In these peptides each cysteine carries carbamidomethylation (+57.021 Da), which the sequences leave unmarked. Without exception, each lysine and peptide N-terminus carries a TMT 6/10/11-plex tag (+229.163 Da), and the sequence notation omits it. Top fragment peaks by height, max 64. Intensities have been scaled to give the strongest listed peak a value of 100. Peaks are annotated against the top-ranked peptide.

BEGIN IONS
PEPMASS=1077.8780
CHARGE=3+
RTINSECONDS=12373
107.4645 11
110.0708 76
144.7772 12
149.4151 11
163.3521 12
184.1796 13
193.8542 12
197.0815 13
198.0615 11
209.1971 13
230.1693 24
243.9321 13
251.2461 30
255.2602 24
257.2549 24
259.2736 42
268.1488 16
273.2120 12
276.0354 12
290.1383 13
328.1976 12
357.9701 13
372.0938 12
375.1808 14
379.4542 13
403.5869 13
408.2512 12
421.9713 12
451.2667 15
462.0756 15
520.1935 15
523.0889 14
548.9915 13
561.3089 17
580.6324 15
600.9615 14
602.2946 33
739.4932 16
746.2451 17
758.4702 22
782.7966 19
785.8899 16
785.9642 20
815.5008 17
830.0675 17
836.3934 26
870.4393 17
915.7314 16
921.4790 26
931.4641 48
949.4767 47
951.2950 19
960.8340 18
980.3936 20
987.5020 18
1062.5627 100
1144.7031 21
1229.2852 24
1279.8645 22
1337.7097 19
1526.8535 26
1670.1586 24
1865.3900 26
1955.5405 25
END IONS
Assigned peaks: {"602.2946": "b4", "836.3934": "b6", "949.4767": "b7", "1062.5627": "b8", "931.4641": "b7-H2O", "273.2120": "a1", "451.2667": "internal SLIH", "110.0708": "imm(H)", "230.1693": "whole tag"}
Proposed sequence: ADADFSLIHYAGQVDYSAQQWLM(+15.99)K 0.60 or something else 0.40
Neutral mass: 3230.612 Da

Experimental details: Biological source: Mytilus galloprovincialis. Sample conditions: run type: fraction series; material: gills; mixed conditions: control, solvent control (acetone) and TDCPP 10 µg/L at 7 and 28 days; extract: high pH reversed-phase peptide fraction; fraction: fraction 7. Proteins were cut into peptides with trypsin. The experiment used LTQ Orbitrap Elite as its mass spectrometer.